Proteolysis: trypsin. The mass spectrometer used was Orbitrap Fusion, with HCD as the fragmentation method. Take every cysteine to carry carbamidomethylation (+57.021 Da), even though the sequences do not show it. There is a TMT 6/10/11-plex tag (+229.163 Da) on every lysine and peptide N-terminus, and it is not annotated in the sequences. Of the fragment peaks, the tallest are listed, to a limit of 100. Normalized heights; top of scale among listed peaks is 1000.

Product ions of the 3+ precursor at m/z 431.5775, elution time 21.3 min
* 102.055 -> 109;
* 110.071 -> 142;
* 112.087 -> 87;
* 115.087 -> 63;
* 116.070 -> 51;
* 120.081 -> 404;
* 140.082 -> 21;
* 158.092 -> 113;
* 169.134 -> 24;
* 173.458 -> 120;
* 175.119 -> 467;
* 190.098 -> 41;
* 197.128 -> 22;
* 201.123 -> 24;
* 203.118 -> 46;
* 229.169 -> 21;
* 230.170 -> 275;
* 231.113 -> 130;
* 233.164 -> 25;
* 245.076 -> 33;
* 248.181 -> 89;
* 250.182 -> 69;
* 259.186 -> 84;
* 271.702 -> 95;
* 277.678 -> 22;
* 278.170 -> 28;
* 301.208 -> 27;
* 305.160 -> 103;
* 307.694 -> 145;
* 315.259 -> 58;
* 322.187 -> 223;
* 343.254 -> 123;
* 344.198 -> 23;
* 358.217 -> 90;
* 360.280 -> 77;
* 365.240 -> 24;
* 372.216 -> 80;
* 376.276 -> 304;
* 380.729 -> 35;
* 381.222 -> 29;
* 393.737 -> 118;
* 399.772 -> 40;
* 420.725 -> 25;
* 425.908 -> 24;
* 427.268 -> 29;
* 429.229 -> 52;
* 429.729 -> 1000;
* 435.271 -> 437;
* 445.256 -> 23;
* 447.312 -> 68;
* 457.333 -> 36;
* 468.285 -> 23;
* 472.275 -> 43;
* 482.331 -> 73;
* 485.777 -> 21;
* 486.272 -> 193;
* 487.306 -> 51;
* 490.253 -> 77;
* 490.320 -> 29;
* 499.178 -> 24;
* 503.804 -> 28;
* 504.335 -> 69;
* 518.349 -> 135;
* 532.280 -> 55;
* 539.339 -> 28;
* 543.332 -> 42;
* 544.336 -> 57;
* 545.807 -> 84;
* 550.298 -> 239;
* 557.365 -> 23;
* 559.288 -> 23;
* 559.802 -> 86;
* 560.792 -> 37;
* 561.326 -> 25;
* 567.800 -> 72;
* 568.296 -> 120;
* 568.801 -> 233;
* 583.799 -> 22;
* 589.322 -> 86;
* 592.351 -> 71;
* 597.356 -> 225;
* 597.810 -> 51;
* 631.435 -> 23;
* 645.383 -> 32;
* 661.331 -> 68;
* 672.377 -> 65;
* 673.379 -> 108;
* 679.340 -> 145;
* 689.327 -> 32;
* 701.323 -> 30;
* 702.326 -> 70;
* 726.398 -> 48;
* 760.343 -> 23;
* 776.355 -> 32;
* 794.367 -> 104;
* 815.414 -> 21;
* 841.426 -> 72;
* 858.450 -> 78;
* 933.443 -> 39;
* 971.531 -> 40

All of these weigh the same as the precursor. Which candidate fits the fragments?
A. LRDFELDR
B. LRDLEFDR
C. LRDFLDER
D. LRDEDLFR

D, that is, LRDEDLFR. The b and y ions that match come to 9 for A, 7 for B, 9 for C and 15 for D.

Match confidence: 99%
Peaks accounted for:
102.055: immonium E
112.087: immonium R-NH3
120.081: immonium F
158.092: y1-NH3
175.119: y1
230.170: tag ion
245.076: int(DE)
250.182: b2++
305.160: y2-NH3
307.694: b3++
315.259: a1
322.187: y2
343.254: b1
372.216: b4++
420.725: b5-H2O++
429.729: b5++
435.271: y3
482.331: b2-NH3
486.272: b6++
550.298: y4
559.802: b7++
597.356: b3-NH3
661.331: y5-H2O
679.340: y5
726.398: b4-NH3
776.355: y6-H2O
794.367: y6
841.426: b5-NH3
858.450: b5
933.443: y7-NH3
971.531: b6